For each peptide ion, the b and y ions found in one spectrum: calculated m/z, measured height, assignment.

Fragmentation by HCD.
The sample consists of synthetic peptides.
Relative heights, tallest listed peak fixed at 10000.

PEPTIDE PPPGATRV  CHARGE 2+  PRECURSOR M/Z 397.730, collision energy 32
195.11 500 = b2
300.68 5200 = y6 2+
349.20 5298 = y7 2+
375.24 100 = y3
446.27 300 = y4
503.29 2600 = y5
600.35 10000 = y6
697.40 2200 = y7

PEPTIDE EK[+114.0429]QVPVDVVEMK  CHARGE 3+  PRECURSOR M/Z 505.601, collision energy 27
147.11 1300 = y1
278.15 1000 = y2
300.16 200 = b4 2+
303.17 300 = y5 2+
348.69 1200 = b5 2+
372.19 500 = b2
407.20 500 = y3
458.74 2700 = y8 2+
500.25 2900 = b3
505.27 6802 = b8 2+
506.26 10000 = y4
599.31 2900 = b4
605.33 1300 = y5
696.37 400 = b5
720.36 6001 = y6
819.43 1500 = y7
910.46 500 = b7
916.48 2000 = y8

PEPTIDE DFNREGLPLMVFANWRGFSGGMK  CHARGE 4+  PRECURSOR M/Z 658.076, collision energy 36
147.11 1899 = y1
263.10 300 = b2
278.15 700 = y2
335.17 500 = y3
360.16 400 = b6 2+
392.20 800 = y4
416.70 800 = b7 2+
465.23 3601 = b8 2+
479.23 600 = y5
513.25 300 = y9 2+
521.77 700 = b9 2+
533.25 400 = b4
570.27 1100 = y10 2+
587.29 300 = b10 2+
599.97 2100 = y16 3+
605.79 3101 = y11 2+
662.29 300 = b5
679.33 10000 = y12 2+
683.32 600 = y7
719.31 3301 = b6
728.86 7700 = y13 2+
789.73 400 = y21 3+
794.38 9600 = y14 2+
832.39 8799 = b7
839.42 200 = y8
850.92 3000 = y15 2+
899.45 2000 = y16 2+
1025.50 300 = y9
1042.53 1500 = b9
1139.54 400 = y10
1173.57 400 = b10
1210.58 300 = y11

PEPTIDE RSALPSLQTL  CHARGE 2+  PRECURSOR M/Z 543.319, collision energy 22
132.10 2380 = y1
233.15 6665 = y2
361.21 952 = y3
363.22 952 = b7 2+
427.25 2856 = b8 2+
428.26 4761 = b4
477.77 9521 = b9 2+
612.35 1428 = b6
658.38 2380 = y6
725.43 3809 = b7
853.49 10000 = b8
954.54 1428 = b9

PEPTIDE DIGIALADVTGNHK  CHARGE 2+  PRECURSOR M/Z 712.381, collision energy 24
147.11 400 = y1
229.12 1700 = b2
284.17 600 = y2
286.14 7900 = b3
398.21 300 = y3
399.22 4099 = b4
455.24 1200 = y4
470.26 4900 = b5
477.75 400 = y9 2+
513.27 2400 = y10 2+
556.28 1801 = y5
569.81 1700 = y11 2+
583.34 2700 = b6
598.33 8999 = y12 2+
654.38 1300 = b7
654.87 1400 = y13 2+
655.35 1801 = y6
769.41 600 = b8
770.38 3799 = y7
841.42 6802 = y8
868.48 500 = b9
954.50 5098 = y9
969.53 300 = b10
1025.54 10000 = y10
1026.55 2000 = b11
1138.62 300 = y11
1195.64 1600 = y12
1277.65 200 = b13

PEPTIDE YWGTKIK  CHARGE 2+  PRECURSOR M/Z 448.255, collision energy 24
147.11 400 = y1
260.20 200 = y2
350.15 2600 = b2
366.72 800 = y6 2+
388.29 100 = y3
489.34 300 = y4
546.36 10000 = y5
732.44 2300 = y6
749.40 300 = b6

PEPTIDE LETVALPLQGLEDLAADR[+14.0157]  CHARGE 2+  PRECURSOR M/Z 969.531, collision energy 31
189.13 400 = y1
243.13 600 = b2
344.18 600 = b3
375.20 200 = y3
443.25 200 = b4
446.24 200 = y4
514.29 1000 = b5
559.32 700 = y5
627.37 300 = b6
656.35 1200 = y12 2+
674.35 300 = y6
712.89 600 = y13 2+
803.39 300 = y7
916.47 200 = y8
973.49 1400 = y9
1101.55 500 = y10
1214.64 400 = y11
1311.69 10000 = y12
1424.77 1000 = y13
1495.81 900 = y14

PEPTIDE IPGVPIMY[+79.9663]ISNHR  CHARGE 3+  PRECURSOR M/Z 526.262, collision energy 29
175.12 600 = y1
211.14 1000 = b2
268.17 600 = b3
312.18 300 = y2
367.23 800 = b4
426.22 300 = y3
435.19 200 = y6 2+
464.29 600 = b5
500.71 1000 = y7 2+
513.25 1801 = y4
557.25 600 = y8 2+
605.78 10000 = y9 2+
626.34 700 = y5
655.31 500 = y10 2+
683.82 1500 = y11 2+
732.35 2900 = y12 2+
869.37 1000 = y6
1000.41 1700 = y7
1210.54 1300 = y9

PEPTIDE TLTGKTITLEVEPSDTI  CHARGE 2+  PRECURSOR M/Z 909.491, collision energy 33
132.10 300 = y1
215.14 2000 = b2
233.15 1600 = y2
316.19 600 = b3
348.18 300 = y3
435.21 300 = y4
465.29 200 = b9 2+
501.30 1300 = b5
529.81 300 = b10 2+
532.26 10000 = y5
602.35 1400 = b6
661.30 600 = y6
715.43 1300 = b7
816.48 700 = b8
929.57 700 = b9
1058.61 1000 = b10
1157.68 700 = b11
1286.72 1000 = b12

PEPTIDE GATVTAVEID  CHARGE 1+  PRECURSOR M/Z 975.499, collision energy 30
134.04 1400 = y1
230.11 4199 = b3
247.13 2600 = y2
329.18 5801 = b4
430.23 4600 = b5
501.27 10000 = b6
600.34 4399 = b7
729.38 4199 = b8

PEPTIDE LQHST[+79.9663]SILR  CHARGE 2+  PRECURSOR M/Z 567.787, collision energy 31
175.12 1700 = y1
242.15 2500 = b2
288.20 1000 = y2
379.21 2700 = b3
401.29 500 = y3
447.22 10000 = y7 2+
466.24 400 = b4
488.32 2600 = y4
511.24 600 = y8 2+
669.33 200 = y5
734.29 200 = b6
756.37 1200 = y6
847.37 100 = b7
893.42 3601 = y7

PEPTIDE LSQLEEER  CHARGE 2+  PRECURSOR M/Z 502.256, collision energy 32
175.12 2200 = y1
201.12 1899 = b2
304.16 2600 = y2
329.18 1100 = b3
402.20 300 = y6 2+
433.20 2700 = y3
442.27 400 = b4
445.71 300 = y7 2+
562.25 6499 = y4
675.33 10000 = y5
803.39 5098 = y6
890.42 7900 = y7